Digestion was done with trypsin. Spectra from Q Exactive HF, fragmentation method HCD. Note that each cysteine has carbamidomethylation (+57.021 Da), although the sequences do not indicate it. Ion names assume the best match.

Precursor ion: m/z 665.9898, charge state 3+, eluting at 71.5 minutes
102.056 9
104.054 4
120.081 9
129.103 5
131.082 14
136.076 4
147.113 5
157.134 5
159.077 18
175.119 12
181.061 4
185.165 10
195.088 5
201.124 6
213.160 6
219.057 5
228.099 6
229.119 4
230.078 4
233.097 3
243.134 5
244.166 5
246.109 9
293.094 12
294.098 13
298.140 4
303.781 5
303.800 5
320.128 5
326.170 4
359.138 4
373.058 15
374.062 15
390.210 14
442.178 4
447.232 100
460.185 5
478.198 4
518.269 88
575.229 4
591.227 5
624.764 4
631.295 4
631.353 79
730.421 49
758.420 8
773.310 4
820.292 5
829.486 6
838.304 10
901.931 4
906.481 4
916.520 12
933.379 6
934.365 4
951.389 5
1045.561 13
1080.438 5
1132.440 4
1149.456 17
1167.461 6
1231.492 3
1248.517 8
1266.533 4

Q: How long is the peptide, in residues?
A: 20 amino acid residues.

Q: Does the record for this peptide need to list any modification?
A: None.

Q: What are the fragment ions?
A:
m/z 175.119: y(1) +R
m/z 390.210: y(4) +GGT
m/z 447.232: y(5) +G
m/z 518.269: y(6) +A
m/z 631.353: y(7) +L
m/z 730.421: y(8) +V
m/z 829.486: y(9) +V
m/z 916.520: y(10) +S
m/z 1045.561: y(11) +E
m/z 159.077: b(2) +SA
m/z 246.109: b(3) +S
m/z 478.198: b(5) +MT
m/z 838.304: b(8) +MND
m/z 951.389: b(9) +I
m/z 1080.438: b(10) +E
m/z 1167.461: b(11) +S
m/z 1266.533: b(12) +V
m/z 228.099: b(3)-H2O
m/z 359.138: b(4)-H2O
m/z 460.185: b(5)-H2O
m/z 591.227: b(6)-H2O
m/z 820.292: b(8)-H2O
m/z 933.379: b(9)-H2O
m/z 934.365: b(9)-NH3
m/z 1149.456: b(11)-H2O
m/z 1248.517: b(12)-H2O
m/z 131.082: a(2)
m/z 185.165: internal VL-CO
m/z 201.124: internal DI-CO
m/z 213.160: internal VL
m/z 229.119: internal DI
m/z 230.078: internal ND
m/z 233.097: internal MT
m/z 243.134: internal IE
m/z 320.128: internal SMT
m/z 102.056: imm(E)
m/z 104.054: imm(M)

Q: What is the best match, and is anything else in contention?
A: SASMTMNDIESVVLAGGGTR (very high, 99%)

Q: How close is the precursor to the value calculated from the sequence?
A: Error +3.7 ppm vs. calculated m/z 665.9873.